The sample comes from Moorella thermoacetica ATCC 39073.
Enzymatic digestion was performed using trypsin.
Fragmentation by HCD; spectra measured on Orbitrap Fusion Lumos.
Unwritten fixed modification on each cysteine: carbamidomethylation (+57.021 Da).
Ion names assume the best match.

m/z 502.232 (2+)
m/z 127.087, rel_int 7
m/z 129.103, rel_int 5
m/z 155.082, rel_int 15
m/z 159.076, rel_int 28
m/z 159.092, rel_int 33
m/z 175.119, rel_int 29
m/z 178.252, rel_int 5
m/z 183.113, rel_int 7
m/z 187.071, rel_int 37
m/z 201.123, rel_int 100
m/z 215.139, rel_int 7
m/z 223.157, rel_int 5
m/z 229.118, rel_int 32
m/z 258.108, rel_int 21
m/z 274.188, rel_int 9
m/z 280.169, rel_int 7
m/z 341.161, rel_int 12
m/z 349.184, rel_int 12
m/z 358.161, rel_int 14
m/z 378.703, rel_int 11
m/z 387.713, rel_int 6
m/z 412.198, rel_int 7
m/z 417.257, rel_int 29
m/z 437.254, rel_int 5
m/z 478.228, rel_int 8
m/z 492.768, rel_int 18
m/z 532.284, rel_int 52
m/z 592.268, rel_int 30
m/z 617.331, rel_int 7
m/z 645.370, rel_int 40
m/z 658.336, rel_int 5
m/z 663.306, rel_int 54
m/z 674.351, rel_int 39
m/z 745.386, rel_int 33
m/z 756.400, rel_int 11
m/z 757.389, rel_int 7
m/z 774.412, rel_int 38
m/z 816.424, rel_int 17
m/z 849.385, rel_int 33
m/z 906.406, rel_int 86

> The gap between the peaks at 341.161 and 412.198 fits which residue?
The gap amounts to 71.037; the matching residue is alanine (A) at residue mass 71.037.

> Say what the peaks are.
* 127.087 = a2
* 155.082 = b2
* 159.092 = Imm-W
* 175.119 = y1
* 341.161 = b3
* 349.184 = y3
* 412.198 = b4
* 478.228 = y4
* 592.268 = y5
* 663.306 = y6
* 849.385 = y7
* 906.406 = y8

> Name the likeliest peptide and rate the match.
PGWANESSR
Estimated probability: 99%
Competing matches: none